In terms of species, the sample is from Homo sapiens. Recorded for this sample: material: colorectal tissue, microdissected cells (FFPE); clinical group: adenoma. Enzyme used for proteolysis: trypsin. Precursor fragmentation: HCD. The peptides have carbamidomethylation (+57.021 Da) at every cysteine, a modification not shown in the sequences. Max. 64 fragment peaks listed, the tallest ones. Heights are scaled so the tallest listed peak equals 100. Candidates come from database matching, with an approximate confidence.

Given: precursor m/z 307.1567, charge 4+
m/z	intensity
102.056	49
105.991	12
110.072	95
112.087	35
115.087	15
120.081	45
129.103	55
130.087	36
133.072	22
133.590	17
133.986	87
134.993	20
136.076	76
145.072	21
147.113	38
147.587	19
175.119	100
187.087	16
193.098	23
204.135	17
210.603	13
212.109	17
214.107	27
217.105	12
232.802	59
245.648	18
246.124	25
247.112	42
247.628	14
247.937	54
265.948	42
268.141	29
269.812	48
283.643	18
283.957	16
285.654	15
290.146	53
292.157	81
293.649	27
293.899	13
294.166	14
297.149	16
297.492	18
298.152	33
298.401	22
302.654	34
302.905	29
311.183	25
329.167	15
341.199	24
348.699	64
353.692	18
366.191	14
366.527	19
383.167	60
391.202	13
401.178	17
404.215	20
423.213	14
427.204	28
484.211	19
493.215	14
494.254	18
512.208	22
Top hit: ERDEIRHDR (prob. 99%)
Modified residues: none; Molecular formula: C48H80N20O18; Theoretical neutral mass: 1224.5959 Da; Precursor mass error: +1.4 ppm; Cleavages seen: 7 of 8; Taxon: Homo sapiens; Measured neutral mass: 1224.598 Da; Order not fixed by the main ion series: R2-D3
Marked peaks:
102.056	49	a1+
105.991	12	?
110.072	95	imm H
112.087	35	imm R-NH3
115.087	15	?
120.081	45	?
129.103	55	?
130.087	36	?
133.072	22	?
133.590	17	?
133.986	87	?
134.993	20	?
136.076	76	?
145.072	21	?
147.113	38	?
147.587	19	?
175.119	100	y1+
187.087	16	?
193.098	23	?
204.135	17	?
210.603	13	?
212.109	17	?
214.107	27	y3++
217.105	12	?
232.802	59	y5+++
245.648	18	?
246.124	25	?
247.112	42	?
247.628	14	?
247.937	54	?
265.948	42	?
268.141	29	b2-H2O+
269.812	48	?
283.643	18	y4-NH3++
283.957	16	?
285.654	15	?
290.146	53	y2+
292.157	81	y4++
293.649	27	?
293.899	13	?
294.166	14	int(RH)
297.149	16	?
297.492	18	?
298.152	33	?
298.401	22	?
302.654	34	precursor-H2O++++
302.905	29	precursor-H2O++++ isotope
311.183	25	?
329.167	15	?
341.199	24	?
348.699	64	y5++
353.692	18	?
366.191	14	y8+++
366.527	19	y8+++ isotope
383.167	60	b3-H2O+
391.202	13	b6-H2O++
401.178	17	b3+
404.215	20	y6-H2O++
423.213	14	?
427.204	28	y3+
484.211	19	?
493.215	14	?
494.254	18	?
512.208	22	b4-H2O+